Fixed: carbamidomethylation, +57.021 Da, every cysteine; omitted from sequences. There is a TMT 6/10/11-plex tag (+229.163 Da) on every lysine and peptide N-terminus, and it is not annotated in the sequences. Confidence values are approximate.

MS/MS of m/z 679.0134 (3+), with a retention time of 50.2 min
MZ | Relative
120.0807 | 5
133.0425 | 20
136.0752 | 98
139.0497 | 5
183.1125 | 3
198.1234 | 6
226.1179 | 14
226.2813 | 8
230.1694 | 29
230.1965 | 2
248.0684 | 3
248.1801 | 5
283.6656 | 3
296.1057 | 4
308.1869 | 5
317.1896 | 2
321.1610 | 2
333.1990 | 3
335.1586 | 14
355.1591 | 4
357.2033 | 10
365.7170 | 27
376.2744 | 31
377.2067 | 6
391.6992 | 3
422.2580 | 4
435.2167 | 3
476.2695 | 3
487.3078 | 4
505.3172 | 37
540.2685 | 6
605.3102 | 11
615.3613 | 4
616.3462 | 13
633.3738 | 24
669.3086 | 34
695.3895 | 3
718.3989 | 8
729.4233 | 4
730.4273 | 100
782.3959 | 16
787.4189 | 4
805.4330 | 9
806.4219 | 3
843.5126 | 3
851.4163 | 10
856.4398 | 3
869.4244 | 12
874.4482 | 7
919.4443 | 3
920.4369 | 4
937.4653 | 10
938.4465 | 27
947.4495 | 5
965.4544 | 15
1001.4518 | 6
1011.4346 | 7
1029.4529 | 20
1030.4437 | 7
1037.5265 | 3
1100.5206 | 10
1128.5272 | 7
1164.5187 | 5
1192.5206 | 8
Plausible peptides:
1. M[+15.9949]YELSCYLPQEK, 99%
Theoretical neutral mass: 2034.0208 Da
Error: -1.2 ppm
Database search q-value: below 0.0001
Source protein: Myoferlin (MYOF, Q9NZM1)
Organism: Homo sapiens
Measured neutral mass: 2034.018 Da
Fragment annotation:
133.04 → imm(C(cam))
136.08 → imm(Y)
198.12 → int. PQ-CO
226.12 → int. PQ
230.17 → cleaved tag
248.07 → int. SC
308.19 → y3-H2O^2
317.19 → y3^2
355.16 → int. PQE
357.20 → y4-NH3^2
365.72 → y4^2
376.27 → y1
377.21 → b1
422.26 → y5^2
476.27 → b2-CH4SO
487.31 → y2-H2O
505.32 → y2
540.27 → b2
605.31 → b3-CH4SO
615.36 → y3-H2O
616.35 → y3-NH3
633.37 → y3
669.31 → b3
718.40 → b4-CH4SO
730.43 → y4
782.40 → b4
843.51 → y5
851.42 → b5-H2O
869.42 → b5
965.45 → b6-CH4SO
1011.43 → b6-H2O
1029.45 → b6
1164.52 → a7
1192.52 → b7

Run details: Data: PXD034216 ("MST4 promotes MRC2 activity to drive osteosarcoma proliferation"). In terms of species, the sample is from Homo sapiens. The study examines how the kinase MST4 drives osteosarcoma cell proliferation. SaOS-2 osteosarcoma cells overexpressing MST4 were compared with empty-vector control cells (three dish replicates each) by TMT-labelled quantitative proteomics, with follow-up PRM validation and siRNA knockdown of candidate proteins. Sample details: strain: SaOS-2; material: osteosarcoma cells; tmt mix: MST4 overexpression and empty vector control, three replicates each. Cleavage enzyme: trypsin. Setup: Orbitrap Fusion, HCD.